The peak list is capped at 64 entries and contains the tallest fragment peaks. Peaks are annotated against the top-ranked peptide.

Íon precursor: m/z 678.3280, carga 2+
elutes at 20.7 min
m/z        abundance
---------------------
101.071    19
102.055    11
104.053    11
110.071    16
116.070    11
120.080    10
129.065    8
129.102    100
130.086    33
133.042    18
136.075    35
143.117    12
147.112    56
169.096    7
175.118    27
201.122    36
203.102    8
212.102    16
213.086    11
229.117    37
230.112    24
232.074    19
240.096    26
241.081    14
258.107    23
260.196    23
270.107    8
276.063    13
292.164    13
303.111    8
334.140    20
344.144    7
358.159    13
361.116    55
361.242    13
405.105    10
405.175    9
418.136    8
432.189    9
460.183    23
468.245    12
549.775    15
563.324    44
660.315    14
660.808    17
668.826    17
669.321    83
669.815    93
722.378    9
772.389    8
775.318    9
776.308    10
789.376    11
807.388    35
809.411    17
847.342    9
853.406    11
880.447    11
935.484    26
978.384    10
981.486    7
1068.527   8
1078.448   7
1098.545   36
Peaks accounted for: y1 +K at 147.112, y2 +L at 260.196, y3 +T at 361.242, y5 +AM at 563.324, y7 +ED at 807.388, y8 +K at 935.484, y8++ at 468.245, y9 +Y at 1098.545, y9++ at 549.775, b2 +QE at 258.107, y1-H2O at 129.102, y1-NH3 at 130.086, y7-H2O at 789.376, b2-H2O at 240.096, b2-NH3 at 241.081, b6-H2O at 775.318, b6-NH3 at 776.308, b7-NH3 at 847.342, b8-NH3 at 978.384, b9-H2O at 1078.448, a1 at 101.071, a2 at 230.112, precursor-H2O++ at 669.321, precursor-NH3++ at 669.815, internal YK at 292.164, imm E at 102.055, imm M at 104.053, imm Y at 136.075
Proposed peptide: QEYKEDAMTLK (prob. 99%)
Calculated mass: 1354.6439 Da
Error: -1.8 ppm
Explained intensity: 60%
Cleavages seen: 7 of 10
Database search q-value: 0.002
Observed mass: 1354.641 Da
Order not fixed by the main ion series: Q1-E2, E5-D6, A7-M8

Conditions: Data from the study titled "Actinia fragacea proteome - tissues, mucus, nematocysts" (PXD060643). The specimen is from Actinia fragacea. The sample: extract: SDT buffer protein extract, trypsin digest. Peptides were produced with trypsin as the protease. Measurements were performed with Q Exactive HF as the instrument.